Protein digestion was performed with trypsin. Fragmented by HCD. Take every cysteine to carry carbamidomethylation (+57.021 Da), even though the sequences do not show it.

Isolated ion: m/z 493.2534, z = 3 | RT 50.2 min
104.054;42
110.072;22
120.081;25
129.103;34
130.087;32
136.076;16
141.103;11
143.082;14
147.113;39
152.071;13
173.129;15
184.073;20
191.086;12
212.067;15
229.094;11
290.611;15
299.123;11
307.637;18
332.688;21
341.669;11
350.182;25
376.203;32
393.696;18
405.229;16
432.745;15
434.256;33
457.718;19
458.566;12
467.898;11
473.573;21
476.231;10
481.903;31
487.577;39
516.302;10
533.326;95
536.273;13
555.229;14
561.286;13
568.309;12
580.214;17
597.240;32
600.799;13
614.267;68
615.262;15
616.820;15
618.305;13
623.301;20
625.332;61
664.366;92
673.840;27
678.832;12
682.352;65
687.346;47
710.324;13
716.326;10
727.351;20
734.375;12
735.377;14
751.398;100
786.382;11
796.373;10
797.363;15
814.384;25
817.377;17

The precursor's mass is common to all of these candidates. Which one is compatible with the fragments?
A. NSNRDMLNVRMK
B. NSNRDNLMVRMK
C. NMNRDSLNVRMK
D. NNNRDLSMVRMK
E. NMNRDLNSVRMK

Candidate D, NNNRDLSMVRMK. How many b and y ions match? 5 for A, 8 for B, 6 for C, 17 for D and 6 for E.

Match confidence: 99%
Peak identities:
- y1, 147.113
- y3, 434.256
- y4, 533.326
- y5, 664.366
- y5^2, 332.688
- y6, 751.398
- y6^2, 376.203
- y7^2, 432.745
- y9^2, 568.309
- y10^2, 625.332
- y11^2, 682.352
- b2, 229.094
- b5, 614.267
- b5^2, 307.637
- b6, 727.351
- b7, 814.384
- b10^2, 600.799
- y1-H2O, 129.103
- y1-NH3, 130.087
- y4-NH3, 516.302
- y6-NH3, 734.375
- y10-NH3^2, 616.820
- y11-NH3^2, 673.840
- b2-NH3, 212.067
- b5-NH3, 597.240
- b5-NH3^2, 299.123
- b6-NH3, 710.324
- b7-H2O, 796.373
- b7-NH3, 797.363
- p-NH3^3, 487.577
- M immonium, 104.054